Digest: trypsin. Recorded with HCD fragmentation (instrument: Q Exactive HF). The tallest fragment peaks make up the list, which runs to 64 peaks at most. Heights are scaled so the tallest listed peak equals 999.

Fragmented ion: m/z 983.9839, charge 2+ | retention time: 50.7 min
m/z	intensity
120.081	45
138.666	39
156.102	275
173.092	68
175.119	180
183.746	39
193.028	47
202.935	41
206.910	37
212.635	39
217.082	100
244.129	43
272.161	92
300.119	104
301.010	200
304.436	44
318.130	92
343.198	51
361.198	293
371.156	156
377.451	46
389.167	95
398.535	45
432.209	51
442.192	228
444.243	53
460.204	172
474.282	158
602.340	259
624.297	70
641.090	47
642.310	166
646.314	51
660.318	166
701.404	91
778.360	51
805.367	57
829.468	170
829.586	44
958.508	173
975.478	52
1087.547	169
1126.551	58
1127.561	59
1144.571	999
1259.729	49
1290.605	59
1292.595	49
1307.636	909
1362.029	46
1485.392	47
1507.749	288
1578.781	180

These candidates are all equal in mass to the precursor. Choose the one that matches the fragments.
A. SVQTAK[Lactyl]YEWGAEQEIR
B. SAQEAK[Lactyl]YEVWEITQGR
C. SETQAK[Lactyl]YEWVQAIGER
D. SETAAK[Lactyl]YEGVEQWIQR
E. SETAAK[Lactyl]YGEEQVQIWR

E fits best. The b and y ion matches total 1 for A, 1 for B, 5 for C, 12 for D and 17 for E.

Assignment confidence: 90%
Peaks accounted for:
* 173.092 = internal TA
* 175.119 = y1
* 217.082 = b2
* 244.129 = internal TAA
* 272.161 = internal AK[Lactyl]
* 300.119 = b3-H2O
* 318.130 = b3
* 343.198 = internal AAK[Lactyl]
* 361.198 = y2
* 371.156 = b4-H2O
* 389.167 = b4
* 432.209 = a5
* 442.192 = b5-H2O
* 444.243 = internal TAAK[Lactyl]
* 460.204 = b5
* 474.282 = y3
* 602.340 = y4
* 642.310 = b6-H2O
* 660.318 = b6
* 701.404 = y5
* 805.367 = b7-H2O
* 829.468 = y6
* 958.508 = y7
* 1087.547 = y8
* 1126.551 = y9-H2O
* 1127.561 = y9-H2O isotope
* 1144.571 = y9
* 1290.605 = y10-NH3
* 1307.636 = y10
* 1507.749 = y11
* 1578.781 = y12